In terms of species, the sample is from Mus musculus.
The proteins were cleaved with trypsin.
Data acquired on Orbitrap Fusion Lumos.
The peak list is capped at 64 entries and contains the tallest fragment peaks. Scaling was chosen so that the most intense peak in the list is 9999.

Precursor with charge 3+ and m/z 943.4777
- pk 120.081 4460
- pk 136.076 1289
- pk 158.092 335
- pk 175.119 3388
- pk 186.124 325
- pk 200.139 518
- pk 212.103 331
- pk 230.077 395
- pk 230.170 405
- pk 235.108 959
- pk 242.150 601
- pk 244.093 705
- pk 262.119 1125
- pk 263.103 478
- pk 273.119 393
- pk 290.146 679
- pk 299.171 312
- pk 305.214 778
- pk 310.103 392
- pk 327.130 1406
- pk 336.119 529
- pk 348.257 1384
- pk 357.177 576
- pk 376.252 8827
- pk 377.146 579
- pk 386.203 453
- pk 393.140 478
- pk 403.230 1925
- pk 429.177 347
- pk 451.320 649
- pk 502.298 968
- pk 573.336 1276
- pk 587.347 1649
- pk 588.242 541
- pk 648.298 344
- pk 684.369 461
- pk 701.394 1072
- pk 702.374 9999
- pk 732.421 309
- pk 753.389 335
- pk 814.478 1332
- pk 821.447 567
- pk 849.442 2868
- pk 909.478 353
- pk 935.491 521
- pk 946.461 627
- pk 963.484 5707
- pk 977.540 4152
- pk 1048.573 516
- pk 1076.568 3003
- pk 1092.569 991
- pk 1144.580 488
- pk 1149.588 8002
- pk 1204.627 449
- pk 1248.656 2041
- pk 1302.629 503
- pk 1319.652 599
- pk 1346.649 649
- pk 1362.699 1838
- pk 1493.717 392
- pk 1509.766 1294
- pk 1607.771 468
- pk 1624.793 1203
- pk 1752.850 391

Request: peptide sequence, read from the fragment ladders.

Taking the precursor at m/z 943.4777 with its charge of 3+, we get a neutral mass of 2827.411 Da.

y fragments, read from the C-terminus, starting with one water and one proton (19.018):
y1 175.119: +156.101 = R
y2 290.146: +115.027 = D
y3 403.230: +113.084 = L/I
y4 502.298: +99.068 = V
y5 573.336: +71.038 = A
y6 701.394: +128.058 = Q
y7 814.478: +113.084 = L/I
y8 977.540: +163.062 = Y
y9 1092.569: +115.029 = D
y10 1149.588: +57.019 = G
y11 1248.656: +99.068 = V
y12 1362.699: +114.043 = N
y13 1509.766: +147.067 = F
y14 1624.793: +115.027 = D
y15 1752.850: +128.057 = Q
MH+ exceeds the last y ion by 1075.57, corresponding to a stretch that the mass alone does not identify

The b-ion series, read from the N-terminus, with a start of 1.007 (one proton):
b1 376.252: +375.245 = A with the terminal +304.21
b3 587.347: +211.095 = perhaps N + P (order unknown)
b4 702.374: +115.027 = D
b5 849.442: +147.068 = F
b6 963.484: +114.042 = N
b7 1076.568: +113.084 = L/I
b8 1204.627: +128.059 = Q
b9 1319.652: +115.025 = D

Putting the steps together: (+304.21)-A(211.095 Da)DFNLQDFNVGDYLQAVLDR. This is not a full sequence. Any L could be I.

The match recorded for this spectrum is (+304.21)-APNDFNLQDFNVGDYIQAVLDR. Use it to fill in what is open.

The gap of 211.095 is PN, calculated 211.096.
The whole peptide comes to 2827.410 Da, against 2827.411 measured.

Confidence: near certain
Peak identities: 175.12 [y1] | 290.15 [y2] | 403.23 [y3] | 502.30 [y4] | 573.34 [y5] | 701.39 [y6] | 814.48 [y7] | 977.54 [y8] | 1092.57 [y9] | 1149.59 [y10] | 1248.66 [y11] | 1362.70 [y12] | 1509.77 [y13] | 1624.79 [y14] | 1752.85 [y15] | 376.25 [b1] | 587.35 [b3] | 702.37 [b4] | 849.44 [b5] | 963.48 [b6] | 1076.57 [b7] | 1204.63 [b8] | 1319.65 [b9] | 158.09 [y1-NH3] | 273.12 [y2-NH3] | 386.20 [y3-NH3] | 1607.77 [y14-NH3] | 684.37 [b4-H2O] | 946.46 [b6-NH3] | 1302.63 [b9-NH3] | 348.26 [a1] | 821.45 [a5] | 935.49 [a6] | 1048.57 [a7] | 212.10 [int PN] | 230.08 [int ND] | 235.11 [int DF-CO] | 242.15 [int LQ] | 244.09 [int QD] | 262.12 [int FN] | 263.10 [int DF] | 299.17 [int QAV] | 327.13 [int PND] | 336.12 [int GDY] | 357.18 [int LQD] | 377.15 [int NDF] | 588.24 [int PNDFN] | 120.08 [imm(F)] | 136.08 [imm(Y)] | 305.21 [intact tag]